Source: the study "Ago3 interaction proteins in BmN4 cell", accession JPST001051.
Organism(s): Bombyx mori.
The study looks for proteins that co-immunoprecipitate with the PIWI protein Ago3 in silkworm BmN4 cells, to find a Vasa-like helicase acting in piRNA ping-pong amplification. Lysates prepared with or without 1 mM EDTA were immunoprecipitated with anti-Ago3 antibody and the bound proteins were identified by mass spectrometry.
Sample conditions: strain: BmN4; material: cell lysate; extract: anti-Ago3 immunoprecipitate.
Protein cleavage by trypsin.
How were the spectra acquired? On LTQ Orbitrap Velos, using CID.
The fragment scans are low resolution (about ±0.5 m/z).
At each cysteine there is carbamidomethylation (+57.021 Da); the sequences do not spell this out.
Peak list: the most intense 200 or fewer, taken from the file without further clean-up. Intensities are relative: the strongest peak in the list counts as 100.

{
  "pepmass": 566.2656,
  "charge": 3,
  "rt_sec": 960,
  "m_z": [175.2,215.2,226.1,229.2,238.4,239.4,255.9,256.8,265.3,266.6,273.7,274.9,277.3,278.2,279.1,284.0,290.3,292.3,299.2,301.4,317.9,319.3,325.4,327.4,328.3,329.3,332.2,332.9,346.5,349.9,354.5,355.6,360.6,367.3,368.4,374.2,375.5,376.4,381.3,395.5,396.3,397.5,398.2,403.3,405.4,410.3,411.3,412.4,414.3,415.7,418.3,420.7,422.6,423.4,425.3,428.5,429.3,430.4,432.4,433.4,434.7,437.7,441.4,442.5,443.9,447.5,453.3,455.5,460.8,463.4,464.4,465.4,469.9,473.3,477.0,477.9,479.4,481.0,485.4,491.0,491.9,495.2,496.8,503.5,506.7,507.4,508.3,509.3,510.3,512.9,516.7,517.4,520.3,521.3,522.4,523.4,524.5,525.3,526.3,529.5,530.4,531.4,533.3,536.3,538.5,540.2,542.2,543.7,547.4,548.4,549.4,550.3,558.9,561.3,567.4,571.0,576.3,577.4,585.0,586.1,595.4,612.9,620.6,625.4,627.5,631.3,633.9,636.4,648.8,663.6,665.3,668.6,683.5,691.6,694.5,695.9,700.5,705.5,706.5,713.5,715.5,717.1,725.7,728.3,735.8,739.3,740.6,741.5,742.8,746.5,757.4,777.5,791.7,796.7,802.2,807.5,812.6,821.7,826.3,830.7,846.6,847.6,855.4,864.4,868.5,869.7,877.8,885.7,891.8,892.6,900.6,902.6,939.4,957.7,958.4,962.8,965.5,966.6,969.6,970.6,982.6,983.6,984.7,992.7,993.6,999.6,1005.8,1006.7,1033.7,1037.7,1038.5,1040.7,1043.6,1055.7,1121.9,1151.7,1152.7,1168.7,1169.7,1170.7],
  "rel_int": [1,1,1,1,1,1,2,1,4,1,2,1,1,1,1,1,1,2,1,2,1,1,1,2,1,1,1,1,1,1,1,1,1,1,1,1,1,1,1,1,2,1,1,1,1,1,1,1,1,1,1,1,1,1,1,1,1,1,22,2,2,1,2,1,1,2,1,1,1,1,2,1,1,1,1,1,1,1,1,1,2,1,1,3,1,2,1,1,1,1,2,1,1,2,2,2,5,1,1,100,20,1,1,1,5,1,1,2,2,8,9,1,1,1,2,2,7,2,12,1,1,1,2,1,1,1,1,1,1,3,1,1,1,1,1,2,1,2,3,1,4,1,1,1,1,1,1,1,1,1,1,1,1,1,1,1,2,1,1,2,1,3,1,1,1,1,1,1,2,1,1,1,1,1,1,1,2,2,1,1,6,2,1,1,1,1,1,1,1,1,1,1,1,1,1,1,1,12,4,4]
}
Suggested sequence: MCHLYYNWPGTVR, 99%
Modified residues: only the fixed ones; Elemental formula: C77H109N21O19S2; Theoretical neutral mass: 1695.7650 Da; Error: +5.9 ppm
Marked peaks: 265.3 = y5²⁺, 432.4 = y4, 433.4 = y4 iso1, 434.7 = b6²⁺, 524.5 = b4-H2O, 529.5 = y5, 530.4 = y5 iso1, 585.0 = b8²⁺, 705.5 = b5, 715.5 = y6, 965.5 = b7-NH3, 966.6 = b7-NH3 iso1, 982.6 = b7, 983.6 = b7 iso1, 1168.7 = b8, 1169.7 = b8 iso1